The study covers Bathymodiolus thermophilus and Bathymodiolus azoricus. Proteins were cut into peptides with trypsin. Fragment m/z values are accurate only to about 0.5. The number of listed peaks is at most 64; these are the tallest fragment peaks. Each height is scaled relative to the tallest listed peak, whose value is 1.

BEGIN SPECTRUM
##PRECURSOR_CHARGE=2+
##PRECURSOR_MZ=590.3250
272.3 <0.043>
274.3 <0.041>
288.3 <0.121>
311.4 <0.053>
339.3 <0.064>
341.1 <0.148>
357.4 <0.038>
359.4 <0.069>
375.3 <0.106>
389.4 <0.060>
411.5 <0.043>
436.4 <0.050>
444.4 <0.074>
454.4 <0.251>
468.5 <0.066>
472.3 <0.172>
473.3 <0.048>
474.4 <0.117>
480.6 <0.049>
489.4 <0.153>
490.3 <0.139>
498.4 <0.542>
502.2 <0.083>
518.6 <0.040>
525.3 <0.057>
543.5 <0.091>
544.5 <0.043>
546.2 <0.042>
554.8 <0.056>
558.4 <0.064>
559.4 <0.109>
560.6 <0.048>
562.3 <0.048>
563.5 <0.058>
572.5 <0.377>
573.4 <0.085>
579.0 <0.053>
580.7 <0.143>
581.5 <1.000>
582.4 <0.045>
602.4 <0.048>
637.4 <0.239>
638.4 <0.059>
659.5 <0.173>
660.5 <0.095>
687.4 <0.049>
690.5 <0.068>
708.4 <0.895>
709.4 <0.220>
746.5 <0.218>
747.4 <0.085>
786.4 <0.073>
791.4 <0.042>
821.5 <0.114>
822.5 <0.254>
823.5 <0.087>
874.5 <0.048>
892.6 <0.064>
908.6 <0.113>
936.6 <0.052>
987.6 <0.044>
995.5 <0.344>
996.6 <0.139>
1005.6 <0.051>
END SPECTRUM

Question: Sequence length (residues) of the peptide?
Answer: It has 11 residues.

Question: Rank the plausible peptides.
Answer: AISSLAM[Oxidation]TTIR, 0.99

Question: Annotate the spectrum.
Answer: y2 (288.3); y3 (389.4); y4 (490.3); y5 (637.4); y6 (708.4); y7 (821.5); y8 (908.6); y9 (995.5); y9++ (498.4); y10++ (554.8); b3 (272.3); b5 (472.3); b6 (543.5); b8 (791.4); b9 (892.6); b10 (1005.6); b5-H2O (454.4); b6-H2O (525.3); b9-H2O (874.5); b10-H2O (987.6); prec-H2O++ (581.5); b6 iso1 (544.5); y5 iso1 (638.4); y6 iso1 (709.4); y9 iso1 (996.6)

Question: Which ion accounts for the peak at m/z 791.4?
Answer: The annotation at m/z 791.4 is b8, which stands for the first 8 residues (AISSLAMT), charge 1+.